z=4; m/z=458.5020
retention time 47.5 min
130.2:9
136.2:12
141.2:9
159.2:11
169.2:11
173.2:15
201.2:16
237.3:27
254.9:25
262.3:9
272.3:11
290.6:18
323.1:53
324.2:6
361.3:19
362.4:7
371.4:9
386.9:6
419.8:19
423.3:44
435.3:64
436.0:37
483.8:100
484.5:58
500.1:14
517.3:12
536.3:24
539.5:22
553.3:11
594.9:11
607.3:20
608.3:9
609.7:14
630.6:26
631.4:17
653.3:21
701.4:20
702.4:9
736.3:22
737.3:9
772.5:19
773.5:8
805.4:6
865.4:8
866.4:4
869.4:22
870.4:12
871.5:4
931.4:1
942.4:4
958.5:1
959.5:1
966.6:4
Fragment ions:
159.2,W immonium
262.3,y2
290.6,y8(3+)
323.1,y9(3+)
386.9,y7(2+)
423.3,b3
435.3,y8(2+)
483.8,y9(2+)
517.3,y4
536.3,b4
607.3,b5
608.3,b5+i
701.4,y6
702.4,y6+i
736.3,b6
737.3,b6+i
772.5,y7
773.5,y7+i
865.4,b7
869.4,y8
870.4,y8+i
966.6,y9
Peptide: VHWIAEEPPAALVRDK - 0.99
PTMs: none
Molecular formula: C84H131N23O23
Calculated mass: 1829.9788 Da
Precursor error: +0.0 ppm
Matched intensity: 53%
Bonds covered: 10 of 15
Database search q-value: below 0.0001
Species: Mus musculus
Order taken from the database: V1-W3, A11-L12, V13-R14, D15-K16

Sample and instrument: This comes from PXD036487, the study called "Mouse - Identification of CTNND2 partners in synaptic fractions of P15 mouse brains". The biological source of the sample is Mus musculus. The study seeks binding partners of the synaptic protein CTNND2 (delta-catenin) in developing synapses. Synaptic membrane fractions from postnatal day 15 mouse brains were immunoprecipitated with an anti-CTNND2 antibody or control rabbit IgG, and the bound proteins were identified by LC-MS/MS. Brain subcellular fractionation gave CHAPS-solubilised synaptic membranes; co-IP used anti-CTNND2 or IgG cross-linked to protein G magnetic beads; on-bead trypsin/LysC digestion; C18 StageTip desalting; LC-MS/MS on an Orbitrap Fusion. Experimental condition: strain: Swiss; material: brain synaptic membrane fraction; time: postnatal day 15. enzyme=trypsin. Data were collected with HCD fragmentation on Orbitrap Fusion. Fragment tolerance: 0.5 m/z.